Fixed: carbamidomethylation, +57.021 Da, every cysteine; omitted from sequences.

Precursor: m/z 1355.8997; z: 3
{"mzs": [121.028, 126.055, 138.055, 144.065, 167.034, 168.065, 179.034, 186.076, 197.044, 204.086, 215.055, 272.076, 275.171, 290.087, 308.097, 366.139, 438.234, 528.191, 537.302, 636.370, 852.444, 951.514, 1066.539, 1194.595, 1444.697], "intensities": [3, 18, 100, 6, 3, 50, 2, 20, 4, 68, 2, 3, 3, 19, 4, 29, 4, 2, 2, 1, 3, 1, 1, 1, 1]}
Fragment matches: no ion series assigned
Suggested sequence: no confident match
Neutral mass: 4064.677 Da

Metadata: Source species: Mus musculus. Sample details: strain: CD1; material: plasma; extract: heparin-bound fraction; health: normal pancreas. Proteolytic enzyme: trypsin. Instrument = Q Exactive.